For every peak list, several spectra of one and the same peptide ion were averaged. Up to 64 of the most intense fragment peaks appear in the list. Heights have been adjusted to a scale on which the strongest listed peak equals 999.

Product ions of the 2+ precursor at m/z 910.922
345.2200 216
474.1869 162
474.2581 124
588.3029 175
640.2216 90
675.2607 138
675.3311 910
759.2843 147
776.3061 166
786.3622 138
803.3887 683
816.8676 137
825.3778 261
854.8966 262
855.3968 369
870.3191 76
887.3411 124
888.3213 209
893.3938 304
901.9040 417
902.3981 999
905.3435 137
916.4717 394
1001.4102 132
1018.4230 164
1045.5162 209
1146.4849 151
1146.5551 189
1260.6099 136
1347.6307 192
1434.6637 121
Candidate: GNTNSSNTELQSNEGLR (0.99)
PTMs: none
Order not shown by the fragments: G1-N2, T3-N4, G15-R17
Fragment assignments: 345.2200 = y3; 474.1869 = b5; 474.2581 = y4; 588.3029 = y5; 675.2607 = b7; 675.3311 = y6; 759.2843 = b8-NH3; 776.3061 = b8; 786.3622 = y7-NH3; 803.3887 = y7; 816.8676 = y15-NH3++; 825.3778 = y15++; 887.3411 = b9-H2O; 888.3213 = b9-NH3; 901.9040 = p-H2O++; 902.3981 = p-NH3++; 905.3435 = b9; 916.4717 = y8; 1001.4102 = b10-NH3; 1018.4230 = b10; 1045.5162 = y9; 1146.4849 = b11; 1146.5551 = y10; 1260.6099 = y11; 1347.6307 = y12; 1434.6637 = y13

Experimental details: The sample under study is from Zea mays. Spectra were acquired by CID fragmentation.